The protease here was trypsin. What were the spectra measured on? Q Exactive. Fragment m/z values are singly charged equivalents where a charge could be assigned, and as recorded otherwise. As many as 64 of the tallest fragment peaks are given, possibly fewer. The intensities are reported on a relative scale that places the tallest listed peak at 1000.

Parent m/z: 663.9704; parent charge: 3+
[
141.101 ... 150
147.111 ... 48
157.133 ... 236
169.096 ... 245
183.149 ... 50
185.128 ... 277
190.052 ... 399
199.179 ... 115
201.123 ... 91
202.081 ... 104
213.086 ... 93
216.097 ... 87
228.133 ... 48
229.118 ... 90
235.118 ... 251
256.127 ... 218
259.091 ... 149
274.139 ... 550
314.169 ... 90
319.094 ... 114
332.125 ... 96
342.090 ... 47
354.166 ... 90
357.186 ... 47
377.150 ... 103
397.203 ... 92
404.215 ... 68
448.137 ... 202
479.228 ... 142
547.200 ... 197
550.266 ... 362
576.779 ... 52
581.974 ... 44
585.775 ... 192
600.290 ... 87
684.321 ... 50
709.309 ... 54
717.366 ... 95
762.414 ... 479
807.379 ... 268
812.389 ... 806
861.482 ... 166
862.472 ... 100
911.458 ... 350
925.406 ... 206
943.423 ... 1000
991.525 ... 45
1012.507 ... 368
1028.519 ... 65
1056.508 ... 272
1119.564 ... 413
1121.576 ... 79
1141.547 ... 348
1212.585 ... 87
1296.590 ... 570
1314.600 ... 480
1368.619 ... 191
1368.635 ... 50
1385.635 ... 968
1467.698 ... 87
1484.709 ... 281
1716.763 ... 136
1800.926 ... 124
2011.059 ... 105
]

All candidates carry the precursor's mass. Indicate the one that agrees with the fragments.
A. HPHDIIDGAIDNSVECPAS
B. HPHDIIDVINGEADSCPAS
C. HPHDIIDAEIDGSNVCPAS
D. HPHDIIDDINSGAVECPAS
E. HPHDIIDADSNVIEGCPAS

D, namely HPHDIIDDINSGAVECPAS.

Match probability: 99%
What each peak is: int. PA-CO 141.101, int. PA 169.096, int. DI-CO 201.123, int. NS 202.081, int. SGA 216.097, int. IN 228.133, int. DI 229.118, b2 235.118, y3-H2O 256.127, y3 274.139, int. VEC 332.125, b3-H2O 354.166, b6++ 357.186, y4 377.150, b10-H2O++ 576.779, b10++ 585.775, b5 600.290, b13-H2O++ 684.321, b15++ 807.379, b8-H2O 925.406, b8 943.423, a9 1028.519, b9 1056.508, b12-H2O 1296.590, b12 1314.600, b13-NH3 1368.619, b13 1385.635, b14-NH3 1467.698, b14 1484.709, b16 1716.763